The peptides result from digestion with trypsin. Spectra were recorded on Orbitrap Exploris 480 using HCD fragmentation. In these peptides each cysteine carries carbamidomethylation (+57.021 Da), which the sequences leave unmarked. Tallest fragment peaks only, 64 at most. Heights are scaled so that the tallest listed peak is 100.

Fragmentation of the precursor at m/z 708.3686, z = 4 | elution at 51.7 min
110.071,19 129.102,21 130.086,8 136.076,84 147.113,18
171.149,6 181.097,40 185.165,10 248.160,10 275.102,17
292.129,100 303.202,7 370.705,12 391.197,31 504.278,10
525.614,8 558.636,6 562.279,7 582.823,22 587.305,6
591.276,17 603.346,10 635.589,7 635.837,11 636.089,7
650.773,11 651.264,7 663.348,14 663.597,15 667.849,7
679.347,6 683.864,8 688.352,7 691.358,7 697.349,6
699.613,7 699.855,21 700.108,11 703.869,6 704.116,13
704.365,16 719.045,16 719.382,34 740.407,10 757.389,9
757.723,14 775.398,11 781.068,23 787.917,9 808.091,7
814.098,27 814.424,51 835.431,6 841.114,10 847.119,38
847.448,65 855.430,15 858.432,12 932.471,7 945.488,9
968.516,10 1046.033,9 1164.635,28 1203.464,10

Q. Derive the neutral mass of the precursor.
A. The neutral mass is 2829.445 Da, from (m/z − 1.00728) × 4.

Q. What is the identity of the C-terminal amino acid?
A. It is lysine (K).

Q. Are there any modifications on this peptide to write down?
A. No.

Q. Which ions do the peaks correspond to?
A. 110.07 = immonium H, 129.10 = y_1-H2O, 130.09 = y_1-NH3, 136.08 = immonium Y, 147.11 = y_1, 248.16 = y_2, 275.10 = b_2-NH3, 292.13 = b_2, 370.71 = y_7²⁺, 391.20 = b_3, 504.28 = y_5, 525.61 = y_15³⁺, 558.64 = y_16³⁺, 582.82 = y_11²⁺, 603.35 = y_6, 635.59 = y_24⁴⁺, 635.84 = y_24⁴⁺+i, 636.09 = y_24⁴⁺+2i, 683.86 = y_13²⁺, 697.35 = b_12²⁺, 703.87 = precursor-H2O⁴⁺, 704.12 = precursor-NH3⁴⁺, 704.37 = precursor-NH3⁴⁺+i, 719.05 = y_20³⁺, 719.38 = y_14²⁺, 740.41 = y_7, 757.39 = y_21³⁺, 757.72 = y_21³⁺+i, 781.07 = y_22³⁺, 787.92 = y_15²⁺, 814.10 = y_23³⁺, 847.12 = y_24³⁺, 847.45 = y_24³⁺+i, 855.43 = y_8, 945.49 = y_18²⁺, 968.52 = y_9, 1046.03 = b_19²⁺, 1164.64 = y_11

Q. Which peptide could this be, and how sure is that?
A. YQVVADHKSEVHATTPVLDHVNAATK
Posterior probability: 99%
Other contenders: nothing close